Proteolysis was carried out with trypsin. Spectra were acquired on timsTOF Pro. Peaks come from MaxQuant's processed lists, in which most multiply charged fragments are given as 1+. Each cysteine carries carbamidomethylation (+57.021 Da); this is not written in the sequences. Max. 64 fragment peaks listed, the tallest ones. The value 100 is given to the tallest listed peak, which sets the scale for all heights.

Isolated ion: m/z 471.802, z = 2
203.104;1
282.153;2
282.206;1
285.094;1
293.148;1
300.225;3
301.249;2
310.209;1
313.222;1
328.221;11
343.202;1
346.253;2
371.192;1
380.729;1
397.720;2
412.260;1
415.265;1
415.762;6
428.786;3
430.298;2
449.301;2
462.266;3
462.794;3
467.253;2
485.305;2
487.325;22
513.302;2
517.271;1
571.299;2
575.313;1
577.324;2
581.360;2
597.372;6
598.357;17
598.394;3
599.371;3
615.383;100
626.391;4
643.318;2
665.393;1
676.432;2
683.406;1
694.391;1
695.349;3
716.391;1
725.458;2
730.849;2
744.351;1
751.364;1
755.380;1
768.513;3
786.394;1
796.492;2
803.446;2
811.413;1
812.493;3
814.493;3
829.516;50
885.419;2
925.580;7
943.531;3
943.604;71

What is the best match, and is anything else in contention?
IK[hydroxyisobutyryl]QGLGLK
Est. probability: 90%

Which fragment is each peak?
a2 300.23
b2-H2O 310.21
b2 328.22
y7(2+) 415.27
y4 430.30
parent-H2O(2+) 462.79
a4 485.31
y5 487.33
b4 513.30
y6-NH3 598.36
a5 598.39
y6 615.38
b5 626.39
b6-H2O 665.39
b6 683.41
b7 796.49
y7-NH3 812.49
y7 829.52